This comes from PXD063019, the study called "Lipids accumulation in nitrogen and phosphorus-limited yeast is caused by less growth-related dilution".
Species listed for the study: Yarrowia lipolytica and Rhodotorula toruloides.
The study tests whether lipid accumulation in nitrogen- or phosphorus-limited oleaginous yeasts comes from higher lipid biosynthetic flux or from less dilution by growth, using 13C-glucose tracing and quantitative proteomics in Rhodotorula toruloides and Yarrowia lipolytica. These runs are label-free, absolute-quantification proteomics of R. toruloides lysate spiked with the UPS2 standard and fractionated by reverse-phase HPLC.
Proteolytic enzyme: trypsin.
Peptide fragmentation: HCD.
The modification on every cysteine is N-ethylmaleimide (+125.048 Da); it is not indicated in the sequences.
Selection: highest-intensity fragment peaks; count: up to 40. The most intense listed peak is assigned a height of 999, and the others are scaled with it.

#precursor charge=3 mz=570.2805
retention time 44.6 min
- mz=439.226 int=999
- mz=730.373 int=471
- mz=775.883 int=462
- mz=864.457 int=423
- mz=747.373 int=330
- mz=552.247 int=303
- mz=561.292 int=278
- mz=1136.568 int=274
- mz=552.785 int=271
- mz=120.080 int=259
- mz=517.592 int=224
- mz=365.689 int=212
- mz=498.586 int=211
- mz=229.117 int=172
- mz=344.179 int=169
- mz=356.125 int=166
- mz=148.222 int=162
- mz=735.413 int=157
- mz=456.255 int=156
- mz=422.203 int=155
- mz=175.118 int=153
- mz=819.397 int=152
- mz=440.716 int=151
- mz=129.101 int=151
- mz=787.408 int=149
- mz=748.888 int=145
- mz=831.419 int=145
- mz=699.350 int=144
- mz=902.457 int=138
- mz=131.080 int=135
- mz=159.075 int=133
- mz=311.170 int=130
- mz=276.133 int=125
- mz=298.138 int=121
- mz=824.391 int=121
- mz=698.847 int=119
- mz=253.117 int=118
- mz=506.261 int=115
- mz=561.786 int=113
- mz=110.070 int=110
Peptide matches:
1) ASGPM(ox)LPHATPSELER (0.99)
Calculated monoisotopic mass: 1707.8250 Da | Error: -3.1 ppm | Cleavages seen: 9 of 15 | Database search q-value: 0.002 | Measured neutral mass: 1707.820 Da | Order not shown by the fragments: M5-L6, P7-H8, P11-E15
Fragment matches: y1 +R 175.118 | y6 730.373 | y6++ 365.689 | y7 +T 831.419 | y8 +A 902.457 | y10 +PH 1136.568 | y12++ +M(ox)L 698.847 | y13++ +P 747.373 | y13+++ 498.586 | y14++ +G 775.883 | y14+++ 517.592 | y15++ +S 819.397 | b2 +AS 159.075 | a2 131.080 | Imm-H 110.070 | y12++ iso1 699.350